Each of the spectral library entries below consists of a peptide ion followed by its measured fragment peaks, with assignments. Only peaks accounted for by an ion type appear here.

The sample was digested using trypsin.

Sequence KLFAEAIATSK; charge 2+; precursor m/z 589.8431
120.081 15 imm F
129.102 89 y1-H2O
130.086 44 y1-NH3
147.112 65 y1
216.134 32 y2-H2O
234.144 100 y2
335.192 52 y3
388.218 13 y4-H2O
389.250 20 b3
406.228 40 y4
460.287 54 b4
519.314 12 y5
571.320 14 b5-H2O
580.839 36 precursor-H2O++
660.371 94 b6
745.462 22 a7
773.454 97 b7
844.491 78 b8
927.528 30 b9-H2O
945.536 26 b9
1032.570 11 b10
Match probability: 0.99

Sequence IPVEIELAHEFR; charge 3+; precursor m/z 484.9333
102.055 12 imm E
110.071 25 imm H
120.081 53 imm F
158.092 8 y1-NH3
169.133 100 int PV-CO
175.118 39 y1
183.148 11 a2
197.128 50 int PV
201.123 26 int VE-CO
211.143 13 b2
215.138 39 int EI-CO
225.122 9 int EI-H2O
229.117 39 int VE
243.133 18 int EI
294.647 23 y4++
322.187 29 y2
326.169 30 int PVE
330.166 9 y5++
342.201 8 int VEI
354.164 7 int EIE-H2O
372.174 9 int EIE
386.708 10 y6++
439.254 13 b4
442.224 6 y7-H2O++
447.237 36 y11+++
451.229 39 y3
507.770 31 y8++
563.287 20 y9-H2O++
568.295 12 int PVEIE
572.290 32 y9++
588.287 57 y4
621.826 23 y10++
659.323 61 y5
670.347 8 y11++
681.377 9 b6
772.407 51 y6
901.451 60 y7
1014.533 26 y8
1143.573 28 y9
Match probability: 0.99

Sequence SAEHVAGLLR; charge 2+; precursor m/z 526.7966
102.055 6 imm E
110.071 42 imm H
112.087 3 imm R-NH3
131.081 18 a2
143.117 8 int VA-CO
158.092 6 y1-NH3
159.076 16 b2
171.112 3 int VA
175.118 25 y1
209.139 11 int HV-CO
237.134 9 int HV
239.113 3 int EH-CO
242.149 3 int AGL
249.098 13 int EH-H2O
267.108 15 int EH
271.175 5 y2-NH3
288.202 3 y2
338.145 3 int AEH
341.217 2 int VAGL
366.176 4 int EHV
383.239 41 y7++
397.181 14 a4
425.176 32 b4
438.755 8 y8-H2O++
447.761 7 y8++
458.307 22 y4
483.278 3 y9++
496.251 8 a5
512.319 2 y5-NH3
517.786 2 precursor-H2O++
524.245 14 b5
529.344 100 y5
595.280 4 b6
611.385 2 y6-NH3
628.412 72 y6
652.305 3 b7
765.388 5 b8
765.470 30 y7
894.514 11 y8
Match probability: 0.99